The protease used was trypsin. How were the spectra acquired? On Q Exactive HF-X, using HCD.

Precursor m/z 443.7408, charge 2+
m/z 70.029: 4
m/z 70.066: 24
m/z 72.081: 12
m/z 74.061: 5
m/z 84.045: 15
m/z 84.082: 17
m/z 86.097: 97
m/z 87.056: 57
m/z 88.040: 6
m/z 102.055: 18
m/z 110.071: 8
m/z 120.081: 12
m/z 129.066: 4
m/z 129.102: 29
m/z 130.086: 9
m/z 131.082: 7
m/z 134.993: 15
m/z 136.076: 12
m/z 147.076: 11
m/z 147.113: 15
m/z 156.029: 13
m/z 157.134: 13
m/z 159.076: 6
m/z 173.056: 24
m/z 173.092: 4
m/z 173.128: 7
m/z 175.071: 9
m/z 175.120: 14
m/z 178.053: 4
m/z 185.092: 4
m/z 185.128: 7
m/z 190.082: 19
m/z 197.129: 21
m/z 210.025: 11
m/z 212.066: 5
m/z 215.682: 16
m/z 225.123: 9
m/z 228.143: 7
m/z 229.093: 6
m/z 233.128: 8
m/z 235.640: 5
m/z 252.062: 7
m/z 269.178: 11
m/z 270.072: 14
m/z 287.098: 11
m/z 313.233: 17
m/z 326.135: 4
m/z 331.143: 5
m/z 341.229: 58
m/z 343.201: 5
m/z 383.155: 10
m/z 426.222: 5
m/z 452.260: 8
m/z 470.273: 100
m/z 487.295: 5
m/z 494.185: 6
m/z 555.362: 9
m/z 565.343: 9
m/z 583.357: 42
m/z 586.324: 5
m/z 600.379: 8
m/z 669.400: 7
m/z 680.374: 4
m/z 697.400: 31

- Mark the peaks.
  190.082 y2 +NG | 228.143 b2 +RA | 341.229 b3 +I | 470.273 b4 +E | 235.640 b4(2+) | 583.357 b5 +L | 697.400 b6 +N | 173.056 y2-17 | 287.098 y3-17 | 452.260 b4-18 | 565.343 b5-18 | 680.374 b6-17 | 313.233 a3 | 555.362 a5 | 669.400 a6 | 157.134 int AI-28 | 185.128 int AI | 229.093 int NN | 84.045 immonium E-18 | 86.097 immonium L/I | 87.056 immonium N | 102.055 immonium E

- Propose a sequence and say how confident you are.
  {"RAIELNNG": 0.95}